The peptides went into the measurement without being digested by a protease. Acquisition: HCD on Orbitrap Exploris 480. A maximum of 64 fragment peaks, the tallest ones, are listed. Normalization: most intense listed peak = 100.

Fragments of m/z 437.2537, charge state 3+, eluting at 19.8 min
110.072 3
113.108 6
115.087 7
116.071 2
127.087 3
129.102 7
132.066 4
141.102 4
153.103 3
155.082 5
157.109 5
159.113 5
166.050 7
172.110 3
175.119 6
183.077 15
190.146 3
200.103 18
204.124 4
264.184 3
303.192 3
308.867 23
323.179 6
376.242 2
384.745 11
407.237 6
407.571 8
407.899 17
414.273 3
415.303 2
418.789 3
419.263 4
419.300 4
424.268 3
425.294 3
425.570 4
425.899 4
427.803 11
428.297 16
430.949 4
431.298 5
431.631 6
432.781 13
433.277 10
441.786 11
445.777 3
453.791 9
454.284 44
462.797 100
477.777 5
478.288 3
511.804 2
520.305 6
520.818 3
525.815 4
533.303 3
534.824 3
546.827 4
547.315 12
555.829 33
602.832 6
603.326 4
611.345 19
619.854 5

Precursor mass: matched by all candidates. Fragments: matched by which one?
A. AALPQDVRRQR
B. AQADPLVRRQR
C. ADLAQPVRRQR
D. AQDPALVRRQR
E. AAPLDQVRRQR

Answer: B, AQADPLVRRQR.

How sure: very strong, 99%
What each peak is: y1-H2O (157.109), a2 (172.110), y1 (175.119), b2-NH3 (183.077), b2 (200.103), y6++ (414.273), y7-NH3++ (454.284), y7++ (462.797), y8++ (520.305), y9-H2O++ (546.827), y9-NH3++ (547.315), y9++ (555.829), y10-NH3++ (611.345), y10++ (619.854)